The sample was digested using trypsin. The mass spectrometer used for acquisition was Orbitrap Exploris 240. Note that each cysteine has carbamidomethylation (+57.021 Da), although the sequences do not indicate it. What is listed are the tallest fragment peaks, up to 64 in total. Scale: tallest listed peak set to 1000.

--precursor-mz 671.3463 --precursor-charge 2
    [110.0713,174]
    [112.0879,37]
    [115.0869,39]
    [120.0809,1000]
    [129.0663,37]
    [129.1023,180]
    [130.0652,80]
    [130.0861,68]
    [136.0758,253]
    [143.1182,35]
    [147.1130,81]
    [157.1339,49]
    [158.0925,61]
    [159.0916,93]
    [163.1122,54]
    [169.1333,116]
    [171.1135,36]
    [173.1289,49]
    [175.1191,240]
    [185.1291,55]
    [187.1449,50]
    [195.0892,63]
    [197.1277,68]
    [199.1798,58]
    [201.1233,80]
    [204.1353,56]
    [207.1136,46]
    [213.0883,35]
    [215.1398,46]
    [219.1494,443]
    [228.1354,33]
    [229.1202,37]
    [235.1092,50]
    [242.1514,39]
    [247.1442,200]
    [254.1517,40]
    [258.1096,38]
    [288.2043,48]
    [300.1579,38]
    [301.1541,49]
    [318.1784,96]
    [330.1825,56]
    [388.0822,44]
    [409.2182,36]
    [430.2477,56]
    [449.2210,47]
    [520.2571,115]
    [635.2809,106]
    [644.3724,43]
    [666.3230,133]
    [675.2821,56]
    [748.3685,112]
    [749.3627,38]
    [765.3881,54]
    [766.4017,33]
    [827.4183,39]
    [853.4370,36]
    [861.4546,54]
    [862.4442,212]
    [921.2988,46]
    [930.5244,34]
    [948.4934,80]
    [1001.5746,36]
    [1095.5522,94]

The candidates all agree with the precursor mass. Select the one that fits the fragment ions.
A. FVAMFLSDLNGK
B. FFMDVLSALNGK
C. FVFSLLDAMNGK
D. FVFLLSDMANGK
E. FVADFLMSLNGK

Candidate C, FVFSLLDAMNGK.

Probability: 99%
Peak annotations: 147.1130 -> y(1), 204.1353 -> y(2), 318.1784 -> y(3), 449.2210 -> y(4), 520.2571 -> y(5), 635.2809 -> y(6), 748.3685 -> y(7), 861.4546 -> y(8), 948.4934 -> y(9), 1095.5522 -> y(10), 247.1442 -> b(2), 129.1023 -> y(1)-H2O, 130.0861 -> y(1)-NH3, 301.1541 -> y(3)-NH3, 219.1494 -> a(2), 173.1289 -> internal-SL-CO, 201.1233 -> internal-SL, 207.1136 -> internal-FS-CO, 229.1202 -> internal-LD, 235.1092 -> internal-FS, 300.1579 -> internal-LDA, 120.0809 -> Imm-F